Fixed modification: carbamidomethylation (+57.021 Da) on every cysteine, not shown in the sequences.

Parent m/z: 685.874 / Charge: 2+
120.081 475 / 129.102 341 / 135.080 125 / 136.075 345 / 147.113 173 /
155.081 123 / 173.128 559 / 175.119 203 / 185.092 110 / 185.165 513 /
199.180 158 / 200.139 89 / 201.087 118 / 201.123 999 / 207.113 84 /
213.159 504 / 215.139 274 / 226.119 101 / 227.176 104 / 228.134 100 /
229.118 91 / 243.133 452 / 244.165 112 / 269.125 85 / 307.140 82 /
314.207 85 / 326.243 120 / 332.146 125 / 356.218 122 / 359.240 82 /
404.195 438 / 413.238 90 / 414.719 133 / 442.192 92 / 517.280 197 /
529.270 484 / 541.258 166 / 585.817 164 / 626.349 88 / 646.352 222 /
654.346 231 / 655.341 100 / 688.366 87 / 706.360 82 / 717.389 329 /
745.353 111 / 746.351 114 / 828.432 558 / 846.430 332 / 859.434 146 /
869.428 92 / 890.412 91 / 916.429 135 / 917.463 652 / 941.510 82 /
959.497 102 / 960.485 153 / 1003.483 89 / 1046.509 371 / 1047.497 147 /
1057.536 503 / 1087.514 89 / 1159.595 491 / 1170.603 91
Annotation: y1 = 147.113; y2 = 307.140; y3 = 404.195; y4 = 517.280; y9 = 960.485; y10 = 1057.536; y10²⁺ = 529.270; y11 = 1170.603; y11²⁺ = 585.817; b2 = 201.123; b3 = 314.207; y1-H2O = 129.102; y12-H2O²⁺ = 626.349; a2 = 173.128; EAVL internal = 413.238; PGSEA internal = 442.192; PGSEAV internal = 541.258
ID: TVLPGSEAVLPCK (confident, 99%)
PTMs: only the fixed ones; Calculated mass: 1369.7275 Da; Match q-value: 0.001; Neutral mass: 1369.733 Da; Stretches of unproven order: T1-V2, G5-V9
Looks chimeric with: VILEAEASAEAIR (2+), giving y1 = 175.119; b2 = 213.159; b3 = 326.243; y3 = 359.240; y6 = 646.352; y7 = 717.389; y8 = 846.430; y9 = 917.463; y10 = 1046.509; y11 = 1159.595

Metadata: Digestion of the proteins employed trypsin. Peptides were fragmented with HCD.